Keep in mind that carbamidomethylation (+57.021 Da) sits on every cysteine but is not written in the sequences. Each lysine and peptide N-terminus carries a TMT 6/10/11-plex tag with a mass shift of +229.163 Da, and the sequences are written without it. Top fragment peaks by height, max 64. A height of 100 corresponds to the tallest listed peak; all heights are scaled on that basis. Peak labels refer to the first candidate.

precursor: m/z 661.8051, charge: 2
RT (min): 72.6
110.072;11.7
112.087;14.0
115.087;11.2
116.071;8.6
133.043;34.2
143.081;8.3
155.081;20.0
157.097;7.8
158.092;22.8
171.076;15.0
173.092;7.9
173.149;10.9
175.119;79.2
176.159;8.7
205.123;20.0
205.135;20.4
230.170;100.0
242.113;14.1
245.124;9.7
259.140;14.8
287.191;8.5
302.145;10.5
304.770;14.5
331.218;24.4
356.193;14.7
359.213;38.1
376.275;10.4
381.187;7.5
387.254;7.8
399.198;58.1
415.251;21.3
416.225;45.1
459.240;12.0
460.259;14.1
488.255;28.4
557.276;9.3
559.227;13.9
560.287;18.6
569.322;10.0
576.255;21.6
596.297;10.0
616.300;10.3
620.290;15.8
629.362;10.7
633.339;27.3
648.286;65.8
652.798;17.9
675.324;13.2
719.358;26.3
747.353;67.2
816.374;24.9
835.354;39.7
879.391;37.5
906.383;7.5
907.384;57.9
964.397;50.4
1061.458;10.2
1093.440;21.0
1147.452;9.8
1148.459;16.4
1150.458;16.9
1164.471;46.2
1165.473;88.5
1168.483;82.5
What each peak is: [(175.119, "y1 +R"), (416.225, "y4 +PGS"), (576.255, "y5 +C"), (675.324, "y6 +V"), (835.354, "y7 +C"), (964.397, "y8 +E"), (359.213, "b1 +E"), (488.255, "b2 +E"), (648.286, "b3 +C"), (747.353, "b4 +V"), (907.384, "b5 +C"), (1061.458, "b7 +PG"), (158.092, "y1-NH3"), (245.124, "y2-NH3"), (302.145, "y3-NH3"), (399.198, "y4-NH3"), (559.227, "y5-NH3"), (331.218, "a1"), (460.259, "a2"), (620.290, "a3"), (719.358, "a4"), (879.391, "a5"), (652.798, "p-H2O 2+"), (155.081, "int(PG)"), (242.113, "int(PGS)"), (112.087, "R-NH3 immonium"), (133.043, "C(cam) immonium"), (230.170, "intact tag")]
Top candidate: EECVCPGSR
Confidence: very high, 99%
Close rivals: none
PTMs: only the fixed ones; Calculated mass: 1321.5958 Da; Error: -0.1 ppm; Share of listed intensity explained: 59%; Cleavages seen: 7 of 8; Peptide ends: one end was not made by the enzyme

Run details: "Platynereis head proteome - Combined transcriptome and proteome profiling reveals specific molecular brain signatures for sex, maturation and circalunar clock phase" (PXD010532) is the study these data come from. The sample material stems from Platynereis dumerilii. The study profiles head proteomes of the marine annelid Platynereis dumerilii across sex, sexual maturation stage (immature, premature, mature) and circalunar phase (new moon versus free-running full moon), alongside transcriptomes from the same samples. A second TMT set compared immature animals at new moon and free-running full moon to confirm the strong lunar regulation of proteins. Sample details: material: head; time: immature; mixed in run: new moon and free-running full moon, immature heads. Proteins were digested with trypsin. Spectra were recorded on Q Exactive using HCD fragmentation.